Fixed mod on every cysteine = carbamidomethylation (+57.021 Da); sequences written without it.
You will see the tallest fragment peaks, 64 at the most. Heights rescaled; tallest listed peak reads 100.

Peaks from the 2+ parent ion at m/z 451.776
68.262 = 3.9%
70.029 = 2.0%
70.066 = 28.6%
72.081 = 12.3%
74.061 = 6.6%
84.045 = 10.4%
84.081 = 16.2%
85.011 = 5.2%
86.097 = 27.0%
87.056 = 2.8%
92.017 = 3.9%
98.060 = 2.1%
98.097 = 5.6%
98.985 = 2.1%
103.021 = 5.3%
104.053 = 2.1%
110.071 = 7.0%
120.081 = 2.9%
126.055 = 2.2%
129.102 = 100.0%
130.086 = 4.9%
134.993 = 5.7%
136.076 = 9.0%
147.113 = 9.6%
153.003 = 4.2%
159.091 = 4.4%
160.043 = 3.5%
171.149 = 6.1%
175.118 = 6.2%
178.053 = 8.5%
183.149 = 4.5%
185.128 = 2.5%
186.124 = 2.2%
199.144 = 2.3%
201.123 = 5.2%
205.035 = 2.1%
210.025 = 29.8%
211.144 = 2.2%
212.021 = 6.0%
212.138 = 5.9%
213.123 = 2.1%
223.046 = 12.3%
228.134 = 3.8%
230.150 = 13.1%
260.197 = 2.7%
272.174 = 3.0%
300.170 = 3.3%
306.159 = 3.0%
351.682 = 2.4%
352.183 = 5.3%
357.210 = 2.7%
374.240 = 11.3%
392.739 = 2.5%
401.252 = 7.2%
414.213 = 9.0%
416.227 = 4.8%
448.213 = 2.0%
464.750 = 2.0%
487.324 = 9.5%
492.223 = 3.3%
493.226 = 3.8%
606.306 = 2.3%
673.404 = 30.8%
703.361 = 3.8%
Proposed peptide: TKWINLK
Est. probability: 99%
Chemical formula: C43H71N11O10
Calculated mass: 901.5385 Da
Explained intensity: 53%
Bond coverage: 6 of 6
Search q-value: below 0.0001
Species: Arabidopsis thaliana
Marked peaks:
74.061: a1
84.081: immonium K-NH3
86.097: immonium L/I
87.056: immonium N
129.102: y1-H2O
130.086: y1-NH3
147.113: y1
159.091: immonium W
212.138: b2-H2O
213.123: b2-NH3
230.150: b2
260.197: y2
357.210: y3-NH3
374.240: y3
392.739: y6-NH3(2+)
401.252: y6(2+)
414.213: WIN internal
416.227: b3
487.324: y4
673.404: y5

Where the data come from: Source organism: Arabidopsis thaliana. Proteins were cut into peptides with trypsin.